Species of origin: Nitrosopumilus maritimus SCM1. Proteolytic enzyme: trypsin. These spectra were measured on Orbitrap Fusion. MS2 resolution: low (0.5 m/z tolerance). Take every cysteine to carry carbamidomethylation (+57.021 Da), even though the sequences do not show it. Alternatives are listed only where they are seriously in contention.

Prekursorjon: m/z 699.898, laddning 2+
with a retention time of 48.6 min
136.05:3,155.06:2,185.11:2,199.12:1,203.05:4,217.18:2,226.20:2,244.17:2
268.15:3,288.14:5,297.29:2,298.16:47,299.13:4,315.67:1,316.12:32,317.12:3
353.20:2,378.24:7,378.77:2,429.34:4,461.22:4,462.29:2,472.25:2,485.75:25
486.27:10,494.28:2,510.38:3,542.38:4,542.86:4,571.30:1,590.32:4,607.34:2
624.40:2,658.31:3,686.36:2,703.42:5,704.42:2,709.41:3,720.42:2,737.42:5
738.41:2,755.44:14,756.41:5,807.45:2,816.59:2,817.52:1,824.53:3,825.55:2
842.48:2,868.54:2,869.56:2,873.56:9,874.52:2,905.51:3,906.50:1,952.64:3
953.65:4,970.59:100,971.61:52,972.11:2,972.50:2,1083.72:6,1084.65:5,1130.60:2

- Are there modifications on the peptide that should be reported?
  No reportable modification.

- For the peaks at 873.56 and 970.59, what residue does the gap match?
  The spacing comes out at 97.03. That corresponds to proline (P), residue mass 97.05.

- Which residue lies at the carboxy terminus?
  Lysine [K].

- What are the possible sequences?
  1. DSILPGLLENLSK [99%]

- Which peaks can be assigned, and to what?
  461.22 y4, 590.32 y5, 703.42 y6, 873.56 y8, 970.59 y9, 485.75 y9²⁺, 1083.72 y10, 542.38 y10²⁺, 203.05 b2, 316.12 b3, 429.34 b4, 952.64 y9-H2O, 953.65 y9-NH3, 185.11 b2-H2O, 298.16 b3-H2O, 288.14 a3, 704.42 y6 isotope, 874.52 y8 isotope, 971.61 y9 isotope, 1084.65 y10 isotope

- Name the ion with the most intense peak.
  The identity of the m/z 970.59 peak is y9: the last 9 residues (PGLLENLSK), charge 1+.

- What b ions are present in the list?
  b2, b3 and b4.